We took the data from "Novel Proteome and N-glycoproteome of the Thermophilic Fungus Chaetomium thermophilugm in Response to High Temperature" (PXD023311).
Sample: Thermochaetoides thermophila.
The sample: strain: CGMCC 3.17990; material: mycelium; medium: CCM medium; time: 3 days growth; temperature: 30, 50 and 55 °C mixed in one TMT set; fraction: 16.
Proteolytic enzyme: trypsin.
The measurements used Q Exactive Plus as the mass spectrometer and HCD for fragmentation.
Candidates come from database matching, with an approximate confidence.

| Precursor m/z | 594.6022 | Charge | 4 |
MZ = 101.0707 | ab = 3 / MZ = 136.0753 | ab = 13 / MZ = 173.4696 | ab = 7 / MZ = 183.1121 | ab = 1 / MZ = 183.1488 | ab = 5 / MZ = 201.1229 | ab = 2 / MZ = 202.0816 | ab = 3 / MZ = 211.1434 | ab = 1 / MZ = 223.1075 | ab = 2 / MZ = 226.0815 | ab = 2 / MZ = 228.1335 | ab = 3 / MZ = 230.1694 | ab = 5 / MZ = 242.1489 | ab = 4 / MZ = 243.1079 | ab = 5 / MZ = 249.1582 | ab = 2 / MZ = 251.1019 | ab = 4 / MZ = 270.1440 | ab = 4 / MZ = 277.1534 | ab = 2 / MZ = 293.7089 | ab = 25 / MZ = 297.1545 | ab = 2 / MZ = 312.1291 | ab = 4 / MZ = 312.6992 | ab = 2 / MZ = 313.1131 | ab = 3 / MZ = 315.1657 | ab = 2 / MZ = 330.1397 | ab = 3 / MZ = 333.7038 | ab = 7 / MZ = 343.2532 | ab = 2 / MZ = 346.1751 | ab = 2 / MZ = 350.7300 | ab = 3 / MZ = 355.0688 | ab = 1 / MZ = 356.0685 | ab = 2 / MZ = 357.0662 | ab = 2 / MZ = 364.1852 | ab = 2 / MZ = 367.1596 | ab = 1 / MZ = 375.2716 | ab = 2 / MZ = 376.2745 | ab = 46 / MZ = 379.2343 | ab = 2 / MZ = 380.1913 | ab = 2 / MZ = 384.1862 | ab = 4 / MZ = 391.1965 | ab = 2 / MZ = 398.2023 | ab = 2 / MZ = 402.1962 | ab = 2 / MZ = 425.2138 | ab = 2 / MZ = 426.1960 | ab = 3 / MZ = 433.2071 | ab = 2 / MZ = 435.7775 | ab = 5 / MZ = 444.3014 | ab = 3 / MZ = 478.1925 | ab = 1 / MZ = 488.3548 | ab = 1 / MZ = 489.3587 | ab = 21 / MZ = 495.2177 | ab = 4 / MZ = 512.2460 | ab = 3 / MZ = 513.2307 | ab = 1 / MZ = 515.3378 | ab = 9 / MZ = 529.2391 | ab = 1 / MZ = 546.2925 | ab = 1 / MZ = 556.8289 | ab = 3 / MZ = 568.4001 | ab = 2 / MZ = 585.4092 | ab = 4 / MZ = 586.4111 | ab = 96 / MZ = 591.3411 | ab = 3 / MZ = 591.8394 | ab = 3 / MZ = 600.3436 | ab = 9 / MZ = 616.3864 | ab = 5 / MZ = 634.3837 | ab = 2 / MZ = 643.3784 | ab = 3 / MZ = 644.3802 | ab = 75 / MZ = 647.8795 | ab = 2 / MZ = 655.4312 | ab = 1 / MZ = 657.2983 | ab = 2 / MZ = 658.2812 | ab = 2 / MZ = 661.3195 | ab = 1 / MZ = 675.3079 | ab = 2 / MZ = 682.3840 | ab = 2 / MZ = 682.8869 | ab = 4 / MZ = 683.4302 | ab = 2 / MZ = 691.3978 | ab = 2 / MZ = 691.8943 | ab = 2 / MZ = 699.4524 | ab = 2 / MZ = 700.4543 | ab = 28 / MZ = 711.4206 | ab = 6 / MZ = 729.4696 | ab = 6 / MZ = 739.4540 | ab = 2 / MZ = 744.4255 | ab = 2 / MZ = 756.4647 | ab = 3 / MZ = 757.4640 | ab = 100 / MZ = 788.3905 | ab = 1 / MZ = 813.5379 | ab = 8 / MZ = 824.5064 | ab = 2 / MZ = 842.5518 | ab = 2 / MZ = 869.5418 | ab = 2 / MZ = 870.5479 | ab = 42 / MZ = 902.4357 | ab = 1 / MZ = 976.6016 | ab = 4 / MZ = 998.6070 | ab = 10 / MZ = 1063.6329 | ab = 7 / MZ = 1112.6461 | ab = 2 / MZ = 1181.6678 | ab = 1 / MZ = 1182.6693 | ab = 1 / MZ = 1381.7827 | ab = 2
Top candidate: [+229.1629]-LTAELIQNSLSYLNPLK[+229.1629]
Posterior probability: 99%
Next best: none close
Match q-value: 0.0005
Source protein: U2 small nuclear ribonucleoprotein A' (CTHT_0034680, G0S6F0)
Residues: 3-19
Organism: Chaetomium thermophilum
Measured neutral mass: 2374.380 Da
Order not fixed by the main ion series: S9-L10
What each peak is: 757.4640 (b5) | 586.4111 (y3) | 644.3802 (b4) | 376.2745 (y1) | 870.5479 (b6) | 700.4543 (y4) | 293.7089 (y3²⁺) | 489.3587 (y2) | 136.0753 (Y immonium) | 998.6070 (b7) | 515.3378 (b3) | 813.5379 (y5) | 1063.6329 (y7) | 729.4696 (a5) | 243.1079 (int(QN)) | 230.1694 (cleaved tag) | 616.3864 (a4) | 183.1488 (int(PL-CO)) | 251.1019 (int(SY)) | 976.6016 (y6) | 242.1489 (int(IQ)) | 312.1291 (int(QNS-H2O)) | 330.1397 (int(QNS)) | 350.7300 (y4²⁺) | 228.1335 (int(LN)) | 202.0816 (int(NS)) | 444.3014 (b2) | 101.0707 (Q immonium) | 223.1075 (int(SY-CO)) | 1381.7827 (b11-H2O) | 315.1657 (int(NSL)) | 744.4255 (y11-H2O²⁺) | 343.2532 (b1) | 346.1751 (int(LSY-H2O)) | 201.1229 (int(SL)) | 249.1582 (int(YL-CO)) | 739.4540 (b5-H2O) | 1112.6461 (b8) | 842.5518 (a6) | 568.4001 (y3-H2O) | 683.4302 (y4-NH3) | 364.1852 (int(LSY)) | 402.1962 (int(NSLS)) | 391.1965 (int(YLN)) | 277.1534 (int(YL)) | 297.1545 (int(NSL-H2O)) | 1182.6693 (b9-H2O iso1) | 183.1121 (int(SL-H2O)) | 1181.6678 (b9-H2O) | 211.1434 (int(PL))